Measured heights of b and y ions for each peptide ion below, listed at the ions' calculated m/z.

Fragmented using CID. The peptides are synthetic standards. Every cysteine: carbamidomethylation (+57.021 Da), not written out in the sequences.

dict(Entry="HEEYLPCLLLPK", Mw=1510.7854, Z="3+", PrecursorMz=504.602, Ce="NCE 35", mz_array=[420.754, 672.299, 840.501, 559.215, 578.279, 336.653, 634.821, 357.250, 244.166, 470.334, 583.418, 465.195, 521.737, 743.448, 477.296, 385.179], intensity_array=[1000, 420, 260, 240, 170, 120, 90, 70, 50, 40, 40, 30, 30, 30, 20, 10], assignment=["y7^2", "b5", "y7", "b4", "b9^2", "b5^2", "b10^2", "y3", "y2", "y4", "y5", "b7^2", "b8^2", "y6", "y8^2", "b6^2"])

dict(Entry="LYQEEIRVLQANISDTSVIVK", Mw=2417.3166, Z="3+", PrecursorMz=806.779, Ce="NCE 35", mz_array=[785.933, 848.472, 729.391, 672.370, 1136.613, 636.851, 961.556, 761.440, 1030.537, 1071.592, 1031.552, 1146.636, 1075.599, 1144.636, 572.822, 637.851, 776.383, 821.978, 1087.079, 646.413, 829.449, 1274.695, 516.280, 663.298, 981.002, 694.393, 743.927, 359.265, 545.366, 573.822, 878.520, 932.484, 937.486, 1007.563, 1272.695, 458.334, 886.963, 943.041, 405.213, 466.745, 534.256, 1343.732, 246.181, 538.303, 1153.124], intensity_array=[1000, 740, 220, 190, 190, 180, 150, 140, 130, 130, 120, 120, 110, 110, 100, 90, 90, 90, 80, 70, 70, 70, 60, 60, 60, 50, 50, 40, 40, 40, 40, 40, 40, 40, 40, 30, 30, 30, 20, 20, 20, 20, 10, 10, 10], assignment=["b13^2", "y8", "b12^2", "b11^2", "b20^2", "b10^2", "y9", "y7", "b18^2", "y19^2", "b8", "y11", "y10", "b9", "b9^2", "y12^2", "b6", "y15^2", "b19^2", "y6", "b14^2", "y12", "b8^2", "b5", "b17^2", "y13^2", "y14^2", "y3", "y5", "y11^2", "y16^2", "b7", "b16^2", "y18^2", "b10", "y4", "b15^2", "y17^2", "b3", "b7^2", "b4", "b11", "y2", "y10^2", "y20^2"])

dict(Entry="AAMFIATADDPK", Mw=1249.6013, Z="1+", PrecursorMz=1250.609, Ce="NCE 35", mz_array=[1007.450, 534.274, 605.312, 1104.503, 706.359, 777.396, 646.304, 892.423, 421.190, 474.219, 717.341, 545.257, 830.425, 977.494, 1108.534, 359.193, 1179.571], intensity_array=[1000, 530, 460, 350, 340, 340, 320, 250, 180, 180, 170, 110, 90, 70, 70, 20, 20], assignment=["b10", "b5", "b6", "b11", "b7", "b8", "y6", "b9", "b4", "y4", "y7", "y5", "y8", "y9", "y10", "y3", "y11"])

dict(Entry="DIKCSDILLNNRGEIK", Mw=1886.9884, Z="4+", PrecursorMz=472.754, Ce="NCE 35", mz_array=[553.966, 528.812, 529.781, 585.354, 719.303, 416.697, 352.877, 360.155, 201.459, 390.572, 832.387, 260.197, 415.728, 229.118, 457.925, 642.867, 604.276, 358.706, 446.261, 543.607, 586.803, 147.113, 315.182, 302.642, 511.268, 591.661, 602.362, 686.383, 716.405], intensity_array=[1000, 930, 670, 520, 320, 290, 220, 200, 190, 190, 160, 140, 120, 110, 50, 50, 40, 30, 30, 30, 30, 20, 20, 10, 10, 10, 10, 10, 10], assignment=["y14^3", "y9^2", "b9^2", "y10^2", "b6", "b7^2", "y9^3", "b6^2", "y5^3", "y10^3", "b7", "y2", "y7^2", "b2", "y12^3", "y11^2", "b5", "y6^2", "y4", "b14^3", "b10^2", "y1", "y8^3", "b5^2", "y13^3", "y15^3", "y5", "y12^2", "y6"])

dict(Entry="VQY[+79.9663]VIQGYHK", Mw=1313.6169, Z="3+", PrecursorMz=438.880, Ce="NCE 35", mz_array=[544.252, 504.257, 608.282, 570.232, 632.315, 683.316, 228.134, 584.763, 316.661, 373.203, 471.164, 422.737, 745.399, 252.632, 284.172, 447.235, 147.113], intensity_array=[1000, 320, 300, 270, 110, 100, 90, 50, 40, 40, 40, 30, 30, 20, 20, 20, 10], assignment=["y8^2", "y4", "y9^2", "b4", "y5", "b5", "b2", "b9^2", "y5^2", "y6^2", "b3", "y7^2", "y6", "y4^2", "y2", "y3", "y1"])

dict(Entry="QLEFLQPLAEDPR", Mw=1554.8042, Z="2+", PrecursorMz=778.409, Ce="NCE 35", mz_array=[797.415, 272.172, 925.474, 759.404, 1284.647, 631.345, 587.278, 1038.558, 1185.626, 516.241, 1040.578, 1314.669, 1169.620, 371.193, 518.261, 969.540, 387.199, 242.150, 657.838, 700.362, 714.380, 519.783], intensity_array=[1000, 370, 350, 320, 240, 130, 120, 120, 110, 70, 70, 60, 50, 40, 40, 40, 30, 20, 20, 20, 20, 10], assignment=["y7", "y2", "y8", "b6", "b11", "b5", "y5", "y9", "y10", "y4", "b9", "y11", "b10", "b3", "b4", "b8", "y3", "b2", "y11^2", "y6", "y12^2", "y9^2"])

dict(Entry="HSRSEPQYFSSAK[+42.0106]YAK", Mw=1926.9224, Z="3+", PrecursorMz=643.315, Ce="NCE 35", mz_array=[796.420, 493.228, 943.488, 411.696, 566.762, 709.388, 895.939, 1106.552, 891.416, 610.278, 822.385, 597.274, 774.372, 666.335, 855.897, 622.356, 985.449, 551.319, 553.779, 299.141, 381.213, 347.667, 852.423, 472.248, 398.714, 689.313, 617.809, 1132.517, 1331.663, 218.150, 225.098, 234.619, 311.682, 355.198, 468.231, 653.794, 694.327, 1234.610], intensity_array=[1000, 930, 730, 640, 460, 340, 320, 320, 290, 260, 260, 250, 220, 180, 180, 170, 150, 130, 120, 90, 90, 80, 80, 60, 50, 50, 30, 30, 30, 20, 20, 20, 20, 20, 20, 10, 10, 10], assignment=["y7", "b8^2", "y8", "b7^2", "b9^2", "y6", "y15^2", "y9", "b15^2", "b10^2", "b7", "b5", "y13^2", "y11^2", "b14^2", "y5", "b8", "y4", "y9^2", "b5^2", "y3", "b6^2", "y14^2", "y8^2", "y7^2", "b12^2", "y10^2", "b9", "y11", "y2", "b2", "b4^2", "y5^2", "y6^2", "b4", "b11^2", "b6", "y10"])

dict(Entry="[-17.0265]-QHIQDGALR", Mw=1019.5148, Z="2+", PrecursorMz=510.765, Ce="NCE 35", mz_array=[659.347, 249.098, 531.289, 362.182, 416.262, 772.431, 490.241, 605.268, 733.326, 288.203, 846.410, 175.119, 662.289, 359.240, 455.249, 386.719], intensity_array=[1000, 830, 610, 490, 480, 450, 350, 320, 120, 90, 90, 60, 50, 40, 30, 10], assignment=["y6", "b2", "y5", "b3", "y4", "y7", "b4", "b5", "b7", "y2", "b8", "y1", "b6", "y3", "y8^2", "y7^2"])